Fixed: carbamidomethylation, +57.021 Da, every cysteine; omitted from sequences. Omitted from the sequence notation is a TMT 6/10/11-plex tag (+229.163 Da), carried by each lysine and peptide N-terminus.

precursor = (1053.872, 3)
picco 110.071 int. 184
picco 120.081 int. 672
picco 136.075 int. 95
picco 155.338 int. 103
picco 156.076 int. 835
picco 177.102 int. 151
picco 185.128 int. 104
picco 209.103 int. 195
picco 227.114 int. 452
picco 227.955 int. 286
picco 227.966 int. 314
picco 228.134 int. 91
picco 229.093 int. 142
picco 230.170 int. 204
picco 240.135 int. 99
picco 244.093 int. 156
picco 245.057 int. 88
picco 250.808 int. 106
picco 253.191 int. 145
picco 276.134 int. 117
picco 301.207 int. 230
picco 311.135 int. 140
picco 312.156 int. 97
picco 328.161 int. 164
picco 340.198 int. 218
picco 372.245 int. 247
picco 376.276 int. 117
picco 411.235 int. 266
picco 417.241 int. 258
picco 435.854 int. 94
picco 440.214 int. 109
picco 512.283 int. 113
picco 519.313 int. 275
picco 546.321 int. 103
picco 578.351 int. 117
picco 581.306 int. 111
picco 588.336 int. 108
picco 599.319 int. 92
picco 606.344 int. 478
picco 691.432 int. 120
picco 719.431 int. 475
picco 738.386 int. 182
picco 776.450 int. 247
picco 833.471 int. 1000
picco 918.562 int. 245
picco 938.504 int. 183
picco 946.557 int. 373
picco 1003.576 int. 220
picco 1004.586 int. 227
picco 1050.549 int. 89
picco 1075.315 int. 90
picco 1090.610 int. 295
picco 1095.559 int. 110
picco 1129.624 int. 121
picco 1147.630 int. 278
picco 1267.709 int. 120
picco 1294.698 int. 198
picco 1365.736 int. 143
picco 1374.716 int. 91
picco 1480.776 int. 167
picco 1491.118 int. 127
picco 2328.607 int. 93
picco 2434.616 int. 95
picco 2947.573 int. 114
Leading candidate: AAFSLGGLGSGFANNEEELQSLAQQALAH (confident)
Mods: only the fixed ones | Monoisotopic mass: 3158.5835 Da | Matched intensity: 72% | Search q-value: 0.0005 | Protein match: Multifunctional protein r (r, P05990) | Protein positions: 566-594 | Organism: Drosophila melanogaster | Termini: one end was not made by the enzyme | Residues whose order the peaks leave open: N14-Q20, S21-L22, A23-Q25
What each peak is:
y1	156.076
y2	227.114
y3	340.198
y4	411.235
y7	738.386
y9	938.504
b1	301.207
b2	372.245
b3	519.313
b4	606.344
b5	719.431
b6	776.450
b7	833.471
b8	946.557
b9	1003.576
b10	1090.610
b11	1147.630
b12	1294.698
b13	1365.736
y2-18	209.103
b4-18	588.336
b11-18	1129.624
a4	578.351
a5	691.432
a8	918.562
internal LA	185.128
internal LGG	228.134
internal NN	229.093
internal NE	244.093
internal GFA	276.134
internal AQQ	328.161
immonium H	110.071
immonium F	120.081
intact tag	230.170
b9 iso1	1004.586

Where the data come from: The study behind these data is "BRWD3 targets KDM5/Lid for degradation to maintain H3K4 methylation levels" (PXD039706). The sample analysed here came from Drosophila melanogaster. The digestion used trypsin. Spectra from Orbitrap Fusion, fragmentation method HCD.